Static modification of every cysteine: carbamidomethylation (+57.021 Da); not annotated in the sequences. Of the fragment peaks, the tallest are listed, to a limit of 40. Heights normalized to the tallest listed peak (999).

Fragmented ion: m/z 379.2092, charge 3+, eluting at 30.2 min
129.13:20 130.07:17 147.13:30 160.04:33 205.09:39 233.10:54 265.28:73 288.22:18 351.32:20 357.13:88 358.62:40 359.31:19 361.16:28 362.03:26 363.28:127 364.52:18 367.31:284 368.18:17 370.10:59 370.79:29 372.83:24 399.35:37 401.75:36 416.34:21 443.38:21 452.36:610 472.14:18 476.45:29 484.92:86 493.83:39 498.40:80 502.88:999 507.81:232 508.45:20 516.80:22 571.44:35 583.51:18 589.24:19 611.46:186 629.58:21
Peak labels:
- y1, 147.13
- y3, 416.34
- y7++, 401.75
- y8++, 452.36
- y9++, 502.88
- b2, 233.10
- y1-H2O, 129.13
- a2, 205.09
First choice: MTTSGEIIRK - 0.99
PTMs: none | Formula: C47H86N14O16S | Calculated monoisotopic mass: 1134.6067 Da | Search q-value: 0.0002 | Protein match: ribonucleoside-diphosphate reductase (nrdF, A0A0H3K6R4) | Organism: Staphylococcus aureus | Precursor neutral mass: 1134.606 Da | Stretches of unproven order: S4-I7, I8-R9

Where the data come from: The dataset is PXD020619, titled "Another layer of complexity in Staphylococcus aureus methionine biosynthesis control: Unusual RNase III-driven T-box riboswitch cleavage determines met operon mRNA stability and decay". Sample source (organism): Staphylococcus aureus subsp. aureus str. Newman. The proteins were cleaved with trypsin. Dissociation method: CID. The fragment scans are low resolution (about ±0.5 m/z).